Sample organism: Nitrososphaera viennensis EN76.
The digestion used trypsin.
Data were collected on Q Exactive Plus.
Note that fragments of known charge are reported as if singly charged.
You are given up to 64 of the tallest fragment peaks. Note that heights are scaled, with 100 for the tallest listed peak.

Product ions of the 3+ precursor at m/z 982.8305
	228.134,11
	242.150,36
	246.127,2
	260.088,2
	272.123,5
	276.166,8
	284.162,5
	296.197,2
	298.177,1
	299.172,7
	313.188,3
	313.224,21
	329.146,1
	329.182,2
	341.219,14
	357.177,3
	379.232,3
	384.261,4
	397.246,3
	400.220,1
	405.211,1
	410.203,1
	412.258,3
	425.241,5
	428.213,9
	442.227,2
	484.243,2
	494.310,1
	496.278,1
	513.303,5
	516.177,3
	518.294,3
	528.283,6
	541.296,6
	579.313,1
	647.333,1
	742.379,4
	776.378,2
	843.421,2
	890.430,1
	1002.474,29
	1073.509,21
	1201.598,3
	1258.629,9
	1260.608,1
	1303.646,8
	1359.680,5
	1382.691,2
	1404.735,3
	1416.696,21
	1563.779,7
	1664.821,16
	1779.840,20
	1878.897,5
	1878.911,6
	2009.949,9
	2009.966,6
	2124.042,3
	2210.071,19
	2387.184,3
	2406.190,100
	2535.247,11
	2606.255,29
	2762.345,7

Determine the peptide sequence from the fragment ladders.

A neutral mass of 2945.470 Da follows from the precursor at m/z 982.8305 with charge 3+.

The y-ion series, read from the C-terminus, with a start of 19.018 (water plus a proton):
y2 276.166: +257.148 = possibly E + K, or R + T
y3 405.211: +129.045 = E
y4 518.294: +113.083 = L/I
y5 647.333: +129.039 = E
y6 776.378: +129.045 = E
y8 1002.474: +226.096 = possibly E + P
y9 1073.509: +71.035 = A
y10 1201.598: +128.089 = K
y11 1258.629: +57.031 = G
y12 1359.680: +101.051 = T
y13 1416.696: +57.016 = G
y14 1563.779: +147.083 = F
y15 1664.821: +101.042 = T
y16 1779.840: +115.019 = D
y17 1878.911: +99.071 = V
y18 2009.949: +131.038 = M
y20 2210.071: +200.122 = possibly L/I + S, or T + V
y22 2406.190: +196.119 = possibly P + V
y23 2535.247: +129.057 = E
Delta mass, final y ion to intact peptide (MH+): 411.23 = unidentified residues

Start at 1.007 (a proton) and follow the b series from the N-terminus:
b ion 242.150: +241.143 = possibly L/I + Q
b ion 341.219: +99.069 = V
b ion 412.258: +71.039 = A
b ion 541.296: +129.038 = E

These singly charged ions give only part of the sequence: {241.143}VAE{196.119}{200.122}MVDTFGTGKA{226.096}EELE{257.148}. I and L are not distinguished.

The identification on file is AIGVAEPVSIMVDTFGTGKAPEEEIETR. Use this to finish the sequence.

AIG accounts for the 241.143 gap (calc. 241.143).
PV accounts for the 196.119 gap (calc. 196.121).
SI accounts for the 200.122 gap (calc. 200.116).
PE accounts for the 226.096 gap (calc. 226.095).
TR accounts for the 257.148 gap (calc. 257.149).
Peptide mass: 2945.469 Da (calculated).

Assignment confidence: very strong
Explained peaks: 228.134 is internal-GVA; 242.150 is b3; 276.166 is y2; 284.162 is internal-PVS; 313.224 is a4; 341.219 is b4; 357.177 is internal-GVAE; 384.261 is a5; 397.246 is internal-PVSI; 405.211 is y3; 412.258 is b5; 513.303 is a6; 518.294 is y4; 528.283 is internal-PVSIM; 541.296 is b6; 647.333 is y5; 776.378 is y6; 890.430 is y16 2+; 1002.474 is y8; 1073.509 is y9; 1201.598 is y10; 1258.629 is y11; 1303.646 is y24 2+; 1359.680 is y12; 1416.696 is y13; 1563.779 is y14; 1664.821 is y15; 1779.840 is y16; 1878.911 is y17; 2009.949 is y18; 2210.071 is y20; 2406.190 is y22; 2535.247 is y23; 2606.255 is y24; 2762.345 is y26